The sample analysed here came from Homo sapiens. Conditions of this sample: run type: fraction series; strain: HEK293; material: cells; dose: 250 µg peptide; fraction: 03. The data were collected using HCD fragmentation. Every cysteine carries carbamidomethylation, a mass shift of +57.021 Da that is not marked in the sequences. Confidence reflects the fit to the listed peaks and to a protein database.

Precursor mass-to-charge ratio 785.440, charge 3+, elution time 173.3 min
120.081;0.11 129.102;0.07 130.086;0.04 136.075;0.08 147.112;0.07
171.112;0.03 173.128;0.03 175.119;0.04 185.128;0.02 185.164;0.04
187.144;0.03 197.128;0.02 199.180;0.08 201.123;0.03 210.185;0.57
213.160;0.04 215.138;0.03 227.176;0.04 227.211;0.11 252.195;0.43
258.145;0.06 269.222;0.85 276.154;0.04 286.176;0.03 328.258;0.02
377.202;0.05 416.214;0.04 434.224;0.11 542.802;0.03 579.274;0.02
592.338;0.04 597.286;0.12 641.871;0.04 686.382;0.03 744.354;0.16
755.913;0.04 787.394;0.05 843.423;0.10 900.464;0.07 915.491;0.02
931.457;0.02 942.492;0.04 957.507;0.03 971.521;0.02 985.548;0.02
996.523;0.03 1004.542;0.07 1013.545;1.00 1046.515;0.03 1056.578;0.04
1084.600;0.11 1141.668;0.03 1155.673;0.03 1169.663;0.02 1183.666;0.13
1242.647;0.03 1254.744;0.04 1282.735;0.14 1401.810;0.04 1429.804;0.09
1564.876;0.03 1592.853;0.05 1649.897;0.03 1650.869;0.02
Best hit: ISKIISSDRDLLAVVFYGTEK (probable)
Formula: C107H176N26O33
Intensity explained: 23%
Backbone bonds with an ion: 11 of 20
Protein: X-ray repair cross-complementing protein 6 (XRCC6, P12956)
Precursor neutral mass: 2353.298 Da
Explained peaks: 744.354 (y(6)); 597.286 (y(5)); 120.081 (immonium F); 434.224 (y(4)); 843.423 (y(7)); 136.075 (immonium Y); 1004.542 (y(18)-H2O²⁺); 900.464 (y(16)²⁺); 147.112 (y(1)); 129.102 (y(1)-H2O); 258.145 (y(2)-H2O); 377.202 (y(3)); 130.086 (y(1)-NH3); 416.214 (y(4)-H2O); 276.154 (y(2)); 755.913 (y(13)²⁺); 942.492 (y(8)); 201.123 (b(2)); 173.128 (a(2)); 579.274 (y(5)-H2O)